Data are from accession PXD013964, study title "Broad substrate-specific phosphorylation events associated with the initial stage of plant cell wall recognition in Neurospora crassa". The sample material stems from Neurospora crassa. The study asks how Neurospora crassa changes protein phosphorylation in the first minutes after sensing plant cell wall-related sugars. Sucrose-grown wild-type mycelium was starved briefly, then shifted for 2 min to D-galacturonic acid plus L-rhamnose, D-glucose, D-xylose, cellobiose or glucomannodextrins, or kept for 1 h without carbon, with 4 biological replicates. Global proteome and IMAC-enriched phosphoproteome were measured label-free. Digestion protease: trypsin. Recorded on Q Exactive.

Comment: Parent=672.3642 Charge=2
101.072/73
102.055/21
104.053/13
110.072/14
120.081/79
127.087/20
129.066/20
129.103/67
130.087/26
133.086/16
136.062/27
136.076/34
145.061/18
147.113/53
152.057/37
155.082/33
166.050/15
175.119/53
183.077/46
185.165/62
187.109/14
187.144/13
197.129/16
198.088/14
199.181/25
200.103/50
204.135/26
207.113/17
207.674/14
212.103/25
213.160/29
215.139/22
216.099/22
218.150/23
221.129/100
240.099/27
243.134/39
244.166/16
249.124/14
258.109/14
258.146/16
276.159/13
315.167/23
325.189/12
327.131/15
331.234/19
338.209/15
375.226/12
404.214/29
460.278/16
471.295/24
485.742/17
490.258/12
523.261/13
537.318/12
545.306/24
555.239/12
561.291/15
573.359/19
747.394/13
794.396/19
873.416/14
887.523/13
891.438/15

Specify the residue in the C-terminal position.
Lysine, K.

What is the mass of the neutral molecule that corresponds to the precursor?
1342.714 Da. Working: subtract the proton mass 1.00728 from the m/z, then multiply by 2.

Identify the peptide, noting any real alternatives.
1. AQQESQVLELAK (99%)

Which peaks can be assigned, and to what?
ion	m/z
y(1)+	147.11
y(2)+	218.15
y(3)+	331.23
y(4)+	460.28
y(5)+	573.36
y(8)+	887.52
b(2)+	200.10
y(1)-H2O+	129.10
y(1)-NH3+	130.09
b(2)-NH3+	183.08
Q immonium	101.07
E immonium	102.06

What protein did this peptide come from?
Formyltetrahydrofolate deformylase (NCU09911, Q7S145), residues 152 to 163.

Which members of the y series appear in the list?
y1, y2, y3, y4, y5 and y8.

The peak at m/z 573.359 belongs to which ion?
The peak at m/z 573.359 is assigned to y(5)+, which represents the last 5 residues (LELAK), charge 1+.